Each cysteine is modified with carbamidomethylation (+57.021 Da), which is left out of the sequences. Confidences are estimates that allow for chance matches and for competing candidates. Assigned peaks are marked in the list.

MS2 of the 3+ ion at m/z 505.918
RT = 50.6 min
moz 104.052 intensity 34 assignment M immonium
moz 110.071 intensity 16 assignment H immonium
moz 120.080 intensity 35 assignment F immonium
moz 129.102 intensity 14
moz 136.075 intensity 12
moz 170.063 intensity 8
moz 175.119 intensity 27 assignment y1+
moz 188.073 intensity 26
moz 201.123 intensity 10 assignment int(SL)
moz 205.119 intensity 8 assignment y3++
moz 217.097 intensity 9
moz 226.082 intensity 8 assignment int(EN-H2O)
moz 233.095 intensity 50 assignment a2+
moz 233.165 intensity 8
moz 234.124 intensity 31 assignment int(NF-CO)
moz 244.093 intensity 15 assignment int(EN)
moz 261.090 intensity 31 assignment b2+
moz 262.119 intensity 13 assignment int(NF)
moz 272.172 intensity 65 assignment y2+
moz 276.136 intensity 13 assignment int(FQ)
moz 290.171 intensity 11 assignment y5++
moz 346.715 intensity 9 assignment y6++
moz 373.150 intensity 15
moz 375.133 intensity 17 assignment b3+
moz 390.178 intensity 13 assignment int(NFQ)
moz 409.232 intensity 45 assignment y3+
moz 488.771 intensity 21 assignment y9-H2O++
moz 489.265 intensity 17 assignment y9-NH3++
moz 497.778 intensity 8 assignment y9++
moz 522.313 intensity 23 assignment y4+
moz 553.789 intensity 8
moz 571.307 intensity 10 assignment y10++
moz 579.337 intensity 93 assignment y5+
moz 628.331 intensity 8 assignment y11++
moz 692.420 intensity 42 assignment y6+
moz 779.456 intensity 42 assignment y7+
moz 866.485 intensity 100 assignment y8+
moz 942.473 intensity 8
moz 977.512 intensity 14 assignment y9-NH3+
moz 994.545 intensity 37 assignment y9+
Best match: MENFQSSLGIHPR [very strong, 99%]
PTMs: none
Elemental formula: C65H102N20O20S
Bond coverage: 11 of 12
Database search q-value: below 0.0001
From protein: ATP-dependent metallopeptidase HflB subfamily protein (TGME49_202630, S8F993)
Position in protein: 549-561
Organism: Toxoplasma gondii

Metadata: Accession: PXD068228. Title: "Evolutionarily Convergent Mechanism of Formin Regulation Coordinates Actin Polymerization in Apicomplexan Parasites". This sample is of Toxoplasma gondii ME49 origin. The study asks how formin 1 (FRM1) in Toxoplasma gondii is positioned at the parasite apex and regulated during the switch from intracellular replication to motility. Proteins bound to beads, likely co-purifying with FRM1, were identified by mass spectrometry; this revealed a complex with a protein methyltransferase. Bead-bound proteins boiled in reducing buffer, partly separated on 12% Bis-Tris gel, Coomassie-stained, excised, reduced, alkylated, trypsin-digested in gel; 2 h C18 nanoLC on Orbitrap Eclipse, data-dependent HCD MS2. Enzyme: trypsin. Instrument: Orbitrap Eclipse.